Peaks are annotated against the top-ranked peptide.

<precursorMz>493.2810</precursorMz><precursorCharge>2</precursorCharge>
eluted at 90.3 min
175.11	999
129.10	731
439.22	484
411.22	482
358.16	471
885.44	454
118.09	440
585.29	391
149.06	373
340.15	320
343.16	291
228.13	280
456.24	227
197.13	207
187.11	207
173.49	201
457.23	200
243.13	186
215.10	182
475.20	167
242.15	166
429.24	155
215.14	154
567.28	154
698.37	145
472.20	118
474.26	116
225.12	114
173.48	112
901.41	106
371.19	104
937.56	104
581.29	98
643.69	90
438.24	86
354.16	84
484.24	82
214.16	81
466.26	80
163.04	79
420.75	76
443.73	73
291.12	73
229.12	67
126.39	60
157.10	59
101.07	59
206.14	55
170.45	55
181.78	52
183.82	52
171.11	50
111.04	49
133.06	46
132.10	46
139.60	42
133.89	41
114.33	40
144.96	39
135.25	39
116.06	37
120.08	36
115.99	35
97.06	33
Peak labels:
118.09  y1 +V
175.11  y2 +G
243.13  b2 +EL
358.16  b3 +D
457.23  b4 +V
585.29  b5 +Q
698.37  b6 +I
157.10  y2-H2O
225.12  b2-H2O
340.15  b3-H2O
439.22  b4-H2O
567.28  b5-H2O
215.14  a2
429.24  a4
343.16  internal-DVQ
456.24  internal-LDVQ
101.07  Imm-Q
ID: ELDVQIIGV, confident, 99%
Chemical formula: C44H76N10O15
Monoisotopic mass: 984.5492 Da
Intensity explained: 45%
Cleavages seen: 7 of 8
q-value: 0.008
Species: Homo sapiens
Order taken from the database: E1-L2

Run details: The sample was obtained from Homo sapiens. Conditions of this sample: run type: fraction series; strain: SK-N-MC expressing HLA-A*02:01; material: cells; health: Ewing sarcoma; treatment: untreated; extract: HLA class I peptides (bb7.2 immunoprecipitation); fraction: 7. Take into account that no protease digestion was applied to these peptides. Acquisition instrument: Orbitrap Fusion.